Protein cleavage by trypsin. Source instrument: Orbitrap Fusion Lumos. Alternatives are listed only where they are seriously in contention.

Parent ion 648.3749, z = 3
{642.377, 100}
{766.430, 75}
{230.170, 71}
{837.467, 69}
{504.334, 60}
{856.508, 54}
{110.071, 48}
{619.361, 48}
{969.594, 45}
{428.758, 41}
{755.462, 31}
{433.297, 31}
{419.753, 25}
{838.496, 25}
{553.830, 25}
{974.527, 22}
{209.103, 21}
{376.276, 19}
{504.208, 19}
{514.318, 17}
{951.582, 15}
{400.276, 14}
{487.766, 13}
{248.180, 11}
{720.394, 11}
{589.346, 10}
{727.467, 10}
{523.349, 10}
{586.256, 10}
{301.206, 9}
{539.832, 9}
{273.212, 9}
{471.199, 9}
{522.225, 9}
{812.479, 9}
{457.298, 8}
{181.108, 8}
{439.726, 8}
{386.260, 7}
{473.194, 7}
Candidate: [TMT6plex]-AVGGQITLHAFDAGK[TMT6plex]
Confidence in the match: very high, 99%
Other contenders: none
Chemical formula: C82[13C]8H145N21[15N]2O24
Precursor error: -0.7 ppm
Matched intensity: 84%
Bonds covered: 14 of 14
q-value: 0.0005
Neutral mass: 1942.103 Da
Marked peaks:
y1	376.276
y2	433.297
y3	504.334
y4	619.361
y5	766.430
y6	837.467
y7	974.527
y7^2	487.766
b1	301.206
b2	400.276
b3	457.298
b4	514.318
b5	642.377
b6	755.462
b7	856.508
b8	969.594
b9^2	553.830
b10^2	589.346
b12^2	720.394
b7-H2O	838.496
b8-H2O	951.582
a1	273.212
a6	727.467
int(HA-CO)	181.108
int(HA)	209.103
int(HAFD)	471.199
imm. H	110.071
whole tag	230.170